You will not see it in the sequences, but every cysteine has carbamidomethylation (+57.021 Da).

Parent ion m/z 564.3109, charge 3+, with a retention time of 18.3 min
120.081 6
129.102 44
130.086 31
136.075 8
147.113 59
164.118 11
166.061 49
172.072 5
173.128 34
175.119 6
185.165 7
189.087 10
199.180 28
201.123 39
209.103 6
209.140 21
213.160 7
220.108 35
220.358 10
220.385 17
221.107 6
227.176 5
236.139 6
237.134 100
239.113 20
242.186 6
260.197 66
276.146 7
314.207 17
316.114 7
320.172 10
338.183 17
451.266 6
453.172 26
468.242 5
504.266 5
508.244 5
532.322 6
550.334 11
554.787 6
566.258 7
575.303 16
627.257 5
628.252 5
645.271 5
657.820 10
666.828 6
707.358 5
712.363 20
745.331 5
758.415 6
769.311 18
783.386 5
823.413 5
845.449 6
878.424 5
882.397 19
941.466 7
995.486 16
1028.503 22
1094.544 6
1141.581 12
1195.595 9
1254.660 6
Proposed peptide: VHTVLISTQHAEDIK [firm]
Calculated mass: 1689.9050 Da
Mass error: +3.5 ppm
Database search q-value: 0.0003
Protein match: S-adenosylmethionine synthase (PF3D7_0922200, Q7K6A4)
Protein positions: 196-210
Species: Plasmodium falciparum
Residues the ladder does not order: V1-H2, T8-Q9, E12-D13
Fragment annotation:
ion	m/z
y(1)-H2O	129.10
y(1)-NH3	130.09
y(1)	147.11
internal-TV-CO	173.13
internal-VL-CO	185.17
internal-ST	189.09
internal-LI-CO	199.18
internal-TV	201.12
internal-HA	209.10
a(2)	209.14
internal-VL	213.16
internal-LI	227.18
b(2)	237.13
internal-HT	239.11
y(2)-H2O	242.19
y(2)	260.20
internal-TVL	314.21
internal-AED	316.11
b(3)-H2O	320.17
b(3)	338.18
internal-HTVL	451.27
internal-HAED	453.17
y(4)	504.27
b(5)-H2O	532.32
b(5)	550.33
y(5)	575.30
b(13)-H2O++	707.36
y(6)	712.36
y(8)	941.47
y(9)	1028.50
y(10)	1141.58
y(11)	1254.66

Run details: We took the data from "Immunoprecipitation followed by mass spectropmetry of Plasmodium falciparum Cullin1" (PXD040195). The sample was taken from Plasmodium falciparum 3D7. Conditions of this sample: material: parasite lysate (asexual erythrocytic stages); genotype: GFP-expressing control; treatment: GFP-Trap immunoprecipitation; time: asynchronous culture; medium: RPMI 1640-albumax with human erythrocytes; extract: GFP-Trap eluate, in-gel tryptic digest. Proteolysis was carried out with trypsin. MS/MS on Q Exactive HF, fragmentation by HCD.